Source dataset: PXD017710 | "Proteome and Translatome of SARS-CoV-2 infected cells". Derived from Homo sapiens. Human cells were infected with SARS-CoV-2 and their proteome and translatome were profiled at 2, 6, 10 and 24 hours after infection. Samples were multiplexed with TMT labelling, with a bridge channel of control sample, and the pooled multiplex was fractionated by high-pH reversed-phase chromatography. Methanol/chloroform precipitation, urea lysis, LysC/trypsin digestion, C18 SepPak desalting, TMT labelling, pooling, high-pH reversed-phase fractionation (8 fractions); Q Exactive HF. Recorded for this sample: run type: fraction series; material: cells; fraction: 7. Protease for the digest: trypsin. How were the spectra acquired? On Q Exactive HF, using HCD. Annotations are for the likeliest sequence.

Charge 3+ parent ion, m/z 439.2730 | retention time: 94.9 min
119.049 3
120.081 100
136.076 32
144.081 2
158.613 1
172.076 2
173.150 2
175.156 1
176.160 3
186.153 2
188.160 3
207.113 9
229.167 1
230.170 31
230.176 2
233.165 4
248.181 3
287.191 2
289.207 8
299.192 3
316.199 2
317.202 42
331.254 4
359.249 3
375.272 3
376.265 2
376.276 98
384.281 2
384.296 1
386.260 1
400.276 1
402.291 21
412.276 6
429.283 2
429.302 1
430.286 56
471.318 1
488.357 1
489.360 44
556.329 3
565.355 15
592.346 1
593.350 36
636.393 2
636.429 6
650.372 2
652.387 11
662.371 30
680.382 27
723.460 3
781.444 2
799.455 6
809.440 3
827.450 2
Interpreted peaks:
376.276 y1 +K[+229.1629]
489.360 y2 +I
636.429 y3 +F
723.460 y4 +S
317.202 b1 +[+229.1629]-S
430.286 b2 +L
593.350 b3 +Y
680.382 b4 +S
827.450 b5 +F
359.249 y1-NH3
412.276 b2-H2O
662.371 b4-H2O
809.440 b5-H2O
289.207 a1
402.291 a2
565.355 a3
652.387 a4
799.455 a5
120.081 Imm-F
136.076 Imm-Y
230.170 tag ion
ID: [+229.1629]-SLYSFIK[+229.1629] (high)
Modified residues: a TMT 6/10/11-plex tag on the N-terminus and a TMT 6/10/11-plex tag on K7; From protein: Annexin A4 (ANXA4, P09525); Position in protein: 294-300; Taxon: Homo sapiens; Neutral mass: 1314.797 Da; Residues whose order the peaks leave open: none